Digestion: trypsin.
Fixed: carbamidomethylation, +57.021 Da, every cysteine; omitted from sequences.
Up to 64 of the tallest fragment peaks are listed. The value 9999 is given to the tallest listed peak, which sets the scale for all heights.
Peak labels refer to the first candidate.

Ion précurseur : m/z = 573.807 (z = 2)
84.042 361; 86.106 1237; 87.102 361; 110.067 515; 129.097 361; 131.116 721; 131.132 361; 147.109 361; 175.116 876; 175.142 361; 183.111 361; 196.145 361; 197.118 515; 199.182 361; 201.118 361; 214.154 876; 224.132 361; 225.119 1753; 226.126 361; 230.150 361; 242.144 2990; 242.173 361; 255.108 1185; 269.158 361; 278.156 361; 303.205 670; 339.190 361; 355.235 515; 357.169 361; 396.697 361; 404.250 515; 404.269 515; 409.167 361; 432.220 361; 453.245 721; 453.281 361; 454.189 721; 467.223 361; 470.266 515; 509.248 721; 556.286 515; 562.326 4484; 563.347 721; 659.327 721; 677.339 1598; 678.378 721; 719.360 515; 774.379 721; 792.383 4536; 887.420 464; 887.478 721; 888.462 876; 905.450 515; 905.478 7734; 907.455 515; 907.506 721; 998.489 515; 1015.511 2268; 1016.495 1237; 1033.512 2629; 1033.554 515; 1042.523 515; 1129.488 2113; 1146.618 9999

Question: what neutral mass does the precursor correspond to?
The calculation (m/z − 1.00728) × 2 returns 1145.599 Da.

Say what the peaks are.
175.12 = y_1, 303.21 = y_2, 404.27 = y_3, 562.33 = y_5, 677.34 = y_6, 339.19 = y_6 2+, 792.38 = y_7, 396.70 = y_7 2+, 905.48 = y_8, 453.25 = y_8 2+, 1033.51 = y_9, 242.14 = b_2, 355.24 = b_3, 470.27 = b_4, 659.33 = y_6-H2O, 774.38 = y_7-H2O, 887.48 = y_8-H2O, 888.46 = y_8-NH3, 1015.51 = y_9-H2O, 1016.50 = y_9-NH3, 224.13 = b_2-H2O, 225.12 = b_2-NH3, 214.15 = a_2, 1146.62 = prec, 230.15 = internal TK, 84.04 = imm. Q-NH3, 226.13 = b_2-NH3 13C

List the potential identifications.
- IQLDDGTTKR 0.99

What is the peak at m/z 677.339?
Assignment for m/z 677.339: y_6, i.e. the last 6 residues (DGTTKR), charge 1+.

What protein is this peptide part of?
Large ribosomal subunit protein bL28 (rpmB, P66142, Helicobacter pylori), residues 38 to 47.

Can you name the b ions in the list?
b2, b3 and b4.